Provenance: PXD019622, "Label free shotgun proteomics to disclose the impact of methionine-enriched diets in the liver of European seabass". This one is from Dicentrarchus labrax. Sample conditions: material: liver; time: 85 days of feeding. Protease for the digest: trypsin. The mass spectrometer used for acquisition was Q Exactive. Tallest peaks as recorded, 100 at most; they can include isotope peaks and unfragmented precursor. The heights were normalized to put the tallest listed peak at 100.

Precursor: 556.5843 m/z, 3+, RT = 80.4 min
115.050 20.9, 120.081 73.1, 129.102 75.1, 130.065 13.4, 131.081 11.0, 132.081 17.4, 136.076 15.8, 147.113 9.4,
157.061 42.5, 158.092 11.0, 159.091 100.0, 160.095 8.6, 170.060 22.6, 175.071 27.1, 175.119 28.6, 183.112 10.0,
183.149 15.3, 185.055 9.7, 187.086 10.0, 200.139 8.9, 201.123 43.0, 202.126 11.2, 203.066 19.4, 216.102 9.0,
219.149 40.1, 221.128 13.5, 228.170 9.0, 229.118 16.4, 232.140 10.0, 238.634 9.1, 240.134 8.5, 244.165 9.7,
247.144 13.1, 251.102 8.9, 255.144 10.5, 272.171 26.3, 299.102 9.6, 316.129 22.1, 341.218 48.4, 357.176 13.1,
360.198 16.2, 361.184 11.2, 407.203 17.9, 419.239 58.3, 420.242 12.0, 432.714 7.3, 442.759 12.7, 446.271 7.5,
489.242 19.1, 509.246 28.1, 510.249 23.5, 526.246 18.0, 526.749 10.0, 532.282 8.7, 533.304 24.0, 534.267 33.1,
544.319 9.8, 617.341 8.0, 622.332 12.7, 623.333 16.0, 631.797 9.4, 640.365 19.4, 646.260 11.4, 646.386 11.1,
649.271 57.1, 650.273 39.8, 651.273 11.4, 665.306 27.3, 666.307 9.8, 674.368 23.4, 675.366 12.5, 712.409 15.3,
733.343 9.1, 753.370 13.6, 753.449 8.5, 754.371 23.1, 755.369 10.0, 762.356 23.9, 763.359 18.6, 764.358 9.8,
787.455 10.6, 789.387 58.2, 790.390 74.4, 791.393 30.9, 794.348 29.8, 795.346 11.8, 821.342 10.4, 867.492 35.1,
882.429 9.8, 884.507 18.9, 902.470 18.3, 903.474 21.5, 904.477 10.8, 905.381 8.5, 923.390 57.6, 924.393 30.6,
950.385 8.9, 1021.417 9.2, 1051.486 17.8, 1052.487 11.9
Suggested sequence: SDWEVKEEMDFPR 0.99
Molecular formula: C73H106N18O25S
Mass error: +0.8 ppm
Intensity explained: 32%
Backbone bonds with an ion: 9 of 12
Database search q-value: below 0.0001
Protein match: Eukaryotic translation initiation factor 3 subunit D (EIF3D, A0A8P4KGR0)
Residues: 169-181
Organism: Dicentrarchus labrax
Measured neutral mass: 1666.731 Da
Order not fixed by the main ion series: S1-D2, W3-V5
Labelled peaks: 175.119 is y1+, 272.171 is y2+, 419.239 is y3+, 534.267 is y4+, 665.306 is y5+, 794.348 is y6+, 923.390 is y7+, 1051.486 is y8+, 526.246 is y8++, 733.343 is y11++, 203.066 is b2+, 158.092 is y1-NH3+, 255.144 is y2-NH3+, 905.381 is y7-H2O+, 185.055 is b2-H2O+, 175.071 is a2+, 120.081 is immonium F, 159.091 is immonium W, 160.095 is immonium W isotope, 420.242 is y3+ isotope, 526.749 is y8++ isotope, 666.307 is y5+ isotope, 795.346 is y6+ isotope, 924.393 is y7+ isotope, 1052.487 is y8+ isotope